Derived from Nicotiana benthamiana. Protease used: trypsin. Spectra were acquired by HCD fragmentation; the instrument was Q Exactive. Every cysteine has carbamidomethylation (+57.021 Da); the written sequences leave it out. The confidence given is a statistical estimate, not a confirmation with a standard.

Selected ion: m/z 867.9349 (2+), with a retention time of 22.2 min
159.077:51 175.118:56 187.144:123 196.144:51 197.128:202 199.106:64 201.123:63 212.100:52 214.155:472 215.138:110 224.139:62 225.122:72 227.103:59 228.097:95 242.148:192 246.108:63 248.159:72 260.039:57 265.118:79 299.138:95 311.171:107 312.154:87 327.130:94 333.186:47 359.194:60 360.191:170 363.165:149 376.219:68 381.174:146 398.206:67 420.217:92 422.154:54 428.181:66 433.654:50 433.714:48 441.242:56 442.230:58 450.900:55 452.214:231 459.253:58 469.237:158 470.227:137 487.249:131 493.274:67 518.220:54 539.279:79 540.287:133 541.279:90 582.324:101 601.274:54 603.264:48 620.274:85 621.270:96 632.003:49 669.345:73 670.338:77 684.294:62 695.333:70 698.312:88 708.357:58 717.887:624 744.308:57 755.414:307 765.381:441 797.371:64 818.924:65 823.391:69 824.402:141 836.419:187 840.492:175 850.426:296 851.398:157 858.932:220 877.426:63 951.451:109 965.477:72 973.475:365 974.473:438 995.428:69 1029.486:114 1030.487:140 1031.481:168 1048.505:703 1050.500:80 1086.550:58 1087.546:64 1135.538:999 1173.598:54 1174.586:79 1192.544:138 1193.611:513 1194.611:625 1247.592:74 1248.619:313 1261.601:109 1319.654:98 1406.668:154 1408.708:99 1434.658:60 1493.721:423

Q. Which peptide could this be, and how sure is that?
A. QISSAISPDQNTQAFK (confident)

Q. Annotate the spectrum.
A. y4 493.27 | y6 708.36 | y7 836.42 | y8 951.45 | y9 1048.51 | y10 1135.54 | y11 1248.62 | y12 1319.65 | y13 1406.67 | y14 1493.72 | b2 242.15 | b5 487.25 | y9-H2O 1030.49 | y9-NH3 1031.48 | y13-NH3²⁺ 695.33 | b2-H2O 224.14 | b2-NH3 225.12 | b3-H2O 311.17 | b3-NH3 312.15 | b4-H2O 398.21 | b5-H2O 469.24 | b5-NH3 470.23 | b6-H2O 582.32 | b7-H2O 669.35 | b7-NH3 670.34 | a2 214.16 | a5 459.25 | precursor-H2O²⁺ 858.93 | SSA-H2O internal 228.10 | SSA internal 246.11 | ISSA internal 359.19 | PDQNTQ internal 684.29

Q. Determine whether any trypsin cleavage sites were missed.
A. No missed cleavages.